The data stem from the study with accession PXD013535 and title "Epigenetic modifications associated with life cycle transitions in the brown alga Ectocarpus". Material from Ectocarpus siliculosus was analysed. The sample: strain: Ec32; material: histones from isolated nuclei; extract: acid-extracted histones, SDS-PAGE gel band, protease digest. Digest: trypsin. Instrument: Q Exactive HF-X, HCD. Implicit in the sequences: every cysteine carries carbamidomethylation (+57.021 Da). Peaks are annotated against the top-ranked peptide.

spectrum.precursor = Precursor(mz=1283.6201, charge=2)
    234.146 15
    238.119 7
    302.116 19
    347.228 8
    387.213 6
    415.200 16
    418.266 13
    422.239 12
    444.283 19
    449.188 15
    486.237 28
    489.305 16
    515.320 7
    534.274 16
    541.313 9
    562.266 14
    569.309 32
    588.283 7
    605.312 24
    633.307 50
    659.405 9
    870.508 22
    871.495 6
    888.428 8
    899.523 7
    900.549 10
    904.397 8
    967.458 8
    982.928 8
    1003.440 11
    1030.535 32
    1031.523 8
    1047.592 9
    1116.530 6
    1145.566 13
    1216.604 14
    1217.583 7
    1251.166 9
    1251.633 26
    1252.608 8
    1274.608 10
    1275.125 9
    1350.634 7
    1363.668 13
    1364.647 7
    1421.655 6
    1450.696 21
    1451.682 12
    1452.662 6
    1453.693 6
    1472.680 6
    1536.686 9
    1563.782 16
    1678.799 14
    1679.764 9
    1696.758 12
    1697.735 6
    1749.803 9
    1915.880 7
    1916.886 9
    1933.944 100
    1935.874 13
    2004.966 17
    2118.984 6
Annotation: y2 +SK at 234.146, y3 +I at 347.228, y4 +A at 418.266, y5 +A at 489.305, y7 +GL at 659.405, y9 +PN at 870.508, y10 +C at 1030.535, y11 +D at 1145.566, y12 +A at 1216.604, y13 +F at 1363.668, y14 +S at 1450.696, y15 +L at 1563.782, y16 +D at 1678.799, y19 +PSA at 1933.944, y19²⁺ at 967.458, y20 +A at 2004.966, b4 at 449.188, b5 +L at 562.266, b6 +A at 633.307, b9 +PSA at 888.428, b10 +D at 1003.440, b11 +L at 1116.530, b13 +SF at 1350.634, b14 +A at 1421.655, b15 +D at 1536.686, b16 +C at 1696.758, y19-NH3 at 1916.886, b6-CH4SO at 569.309, a5 at 534.274, a6 at 605.312, precursor-H2O²⁺ at 1274.608, precursor-NH3²⁺ at 1275.125, internal PGM[Oxidation] at 302.116, internal PGM[Oxidation]L at 415.200, internal PGM[Oxidation]LA at 486.237
Potential peptides:
- FPGM[Oxidation]LAPSADLSFADCPNGLAAISK	secure
PTMs: oxidation on M4
Chemical formula: C113H176N28O36S2
Mass error: +0.5 ppm
Bond coverage: 16 of 24
Source protein: Light harvesting complex protein (LHCP24, D7FIR0)